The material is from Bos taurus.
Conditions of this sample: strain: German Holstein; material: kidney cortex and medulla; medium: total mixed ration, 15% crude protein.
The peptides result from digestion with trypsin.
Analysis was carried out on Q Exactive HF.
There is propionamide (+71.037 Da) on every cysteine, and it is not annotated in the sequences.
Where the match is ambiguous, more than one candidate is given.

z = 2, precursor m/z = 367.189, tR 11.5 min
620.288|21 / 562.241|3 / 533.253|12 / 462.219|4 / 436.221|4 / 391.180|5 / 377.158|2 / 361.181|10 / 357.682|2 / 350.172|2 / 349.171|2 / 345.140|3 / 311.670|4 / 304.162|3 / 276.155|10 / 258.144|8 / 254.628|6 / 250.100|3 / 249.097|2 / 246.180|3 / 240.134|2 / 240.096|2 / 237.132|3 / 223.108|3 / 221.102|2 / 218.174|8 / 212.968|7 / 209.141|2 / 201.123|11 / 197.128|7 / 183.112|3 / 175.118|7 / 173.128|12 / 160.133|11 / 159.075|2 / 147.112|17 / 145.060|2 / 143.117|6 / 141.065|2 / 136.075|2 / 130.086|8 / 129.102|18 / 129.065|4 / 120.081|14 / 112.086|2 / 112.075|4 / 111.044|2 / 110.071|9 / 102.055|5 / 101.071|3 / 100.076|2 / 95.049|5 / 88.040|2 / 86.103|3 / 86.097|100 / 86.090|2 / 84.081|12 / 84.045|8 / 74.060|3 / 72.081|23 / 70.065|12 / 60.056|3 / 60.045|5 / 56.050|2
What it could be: {"LSAADEK": "99%"}
Mods: none; Chemical formula: C30H52N8O13; Backbone bonds with an ion: 6 of 6; Taxon: Bos taurus; Precursor neutral mass: 732.363 Da; Order not fixed by the main ion series: none
Fragment matches: 86.097 [Imm-L/I]; 620.288 [y6]; 129.102 [y1-H2O]; 147.112 [y1]; 173.128 [a2]; 84.081 [Imm-K-NH3]; 533.253 [y5]; 201.123 [b2]; 276.155 [y2]; 258.144 [y2-H2O]; 130.086 [y1-NH3]; 84.045 [Imm-E-H2O]; 102.055 [Imm-E]; 391.180 [y3]; 60.045 [Imm-S]; 462.219 [y4]; 183.112 [b2-H2O]; 345.140 [SAAD internal]; 141.065 [SA-H2O internal]; 88.040 [Imm-D]; 159.075 [SA internal]